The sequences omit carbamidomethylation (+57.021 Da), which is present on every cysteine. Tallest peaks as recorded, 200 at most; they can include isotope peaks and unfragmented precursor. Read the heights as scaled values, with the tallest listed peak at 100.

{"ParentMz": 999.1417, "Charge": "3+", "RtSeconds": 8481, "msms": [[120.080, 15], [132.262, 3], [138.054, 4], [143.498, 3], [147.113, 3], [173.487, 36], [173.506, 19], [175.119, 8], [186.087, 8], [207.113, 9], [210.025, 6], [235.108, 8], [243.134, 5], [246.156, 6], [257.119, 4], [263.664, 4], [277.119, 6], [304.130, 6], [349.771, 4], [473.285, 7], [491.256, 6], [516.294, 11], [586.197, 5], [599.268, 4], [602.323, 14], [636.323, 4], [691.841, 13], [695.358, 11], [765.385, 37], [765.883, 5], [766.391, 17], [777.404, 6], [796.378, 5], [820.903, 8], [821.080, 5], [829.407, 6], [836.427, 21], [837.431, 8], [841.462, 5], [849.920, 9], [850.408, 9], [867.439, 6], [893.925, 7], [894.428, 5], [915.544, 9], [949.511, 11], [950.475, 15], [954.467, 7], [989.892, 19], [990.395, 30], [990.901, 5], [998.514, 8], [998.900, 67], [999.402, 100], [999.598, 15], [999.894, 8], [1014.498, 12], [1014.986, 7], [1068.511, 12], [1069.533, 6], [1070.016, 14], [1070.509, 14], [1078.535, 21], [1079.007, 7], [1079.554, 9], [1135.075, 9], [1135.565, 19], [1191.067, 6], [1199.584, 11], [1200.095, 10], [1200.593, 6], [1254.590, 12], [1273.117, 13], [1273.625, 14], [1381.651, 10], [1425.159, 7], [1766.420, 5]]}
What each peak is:
120.080 immonium F
175.119 y1
207.113 a2
235.108 b2
243.134 int(EL)
277.119 int(EF)
304.130 b3-H2O
491.256 y5
691.841 y14++
695.358 y7
765.385 y15++
765.883 y15++ isotope
820.903 y16-NH3++
829.407 y16++
850.408 y9-NH3
867.439 y9
893.925 y17++
894.428 y17++ isotope
950.475 y18++
954.467 y10
1014.498 y19++
1068.511 y11
1069.533 y20-H2O++
1070.016 y20-NH3++
1070.509 y20-NH3++ isotope
1078.535 y20++
1135.075 y21++
1191.067 y22-NH3++
1199.584 y22++
1200.095 y22++ isotope
1200.593 y22++ 2nd isotope
1254.590 y13
1273.117 y23++
1273.625 y23++ isotope
Possible sequences:
#1 FSSEFELQQLEQFKADNSATGFGTGTR 99%
Intensity explained: 39%
Backbone bonds with an ion: 18 of 26
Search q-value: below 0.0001
Protein match: Aminopeptidase N (Anpep, P97449)
Protein's organism: Mus musculus

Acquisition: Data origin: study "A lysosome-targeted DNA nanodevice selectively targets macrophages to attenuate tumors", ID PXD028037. This sample is of Mus musculus origin. The study asks why tumor-associated macrophages cross-present antigens poorly, linking this to hyperactive lysosomal cysteine protease activity, and tests a lysosome-targeted DNA nanodevice (E64-DNA) that inhibits these proteases in mouse tumor models. Proteomics compared whole-cell lysates of M1 and M2 bone marrow-derived macrophages and sorted M1-like and M2-like tumor-associated macrophages. enzyme=trypsin. Recorded with HCD fragmentation (instrument: Orbitrap Fusion Lumos).